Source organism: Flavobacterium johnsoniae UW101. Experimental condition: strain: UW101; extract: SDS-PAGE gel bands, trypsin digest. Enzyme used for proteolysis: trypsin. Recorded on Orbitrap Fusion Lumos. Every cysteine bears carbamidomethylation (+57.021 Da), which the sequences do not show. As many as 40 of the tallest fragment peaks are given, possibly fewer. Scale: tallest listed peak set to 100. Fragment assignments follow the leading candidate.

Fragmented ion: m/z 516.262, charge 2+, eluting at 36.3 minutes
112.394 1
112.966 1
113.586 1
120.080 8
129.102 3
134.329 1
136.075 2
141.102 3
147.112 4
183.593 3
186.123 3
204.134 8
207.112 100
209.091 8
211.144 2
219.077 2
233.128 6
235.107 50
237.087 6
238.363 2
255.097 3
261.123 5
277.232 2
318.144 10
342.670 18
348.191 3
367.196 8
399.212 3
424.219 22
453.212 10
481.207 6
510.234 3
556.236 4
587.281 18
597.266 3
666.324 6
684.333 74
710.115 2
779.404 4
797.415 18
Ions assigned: 147.112 [y1], 204.134 [y2], 367.196 [y3], 424.219 [y4], 587.281 [y5], 684.333 [y6], 342.670 [y6²⁺], 797.415 [y7], 399.212 [y7²⁺], 235.107 [b2], 348.191 [b3], 129.102 [y1-H2O], 186.123 [y2-H2O], 207.112 [a2], 211.144 [internal LP], 233.128 [internal PY-CO], 261.123 [internal PY], 318.144 [internal PYG], 481.207 [internal PYGY], 120.080 [imm. F], 136.075 [imm. Y]
Peptide call: SFLPYGYGK
Estimated probability: 99%
PTMs: none
Formula: C51H70N10O13
Intensity explained: 85%
Bond coverage: 7 of 8
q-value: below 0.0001
Protein match: Methyltransferase type 11 (Fjoh_1761, A5FJ23)
Precursor neutral mass: 1030.509 Da
Order not fixed by the main ion series: S1-F2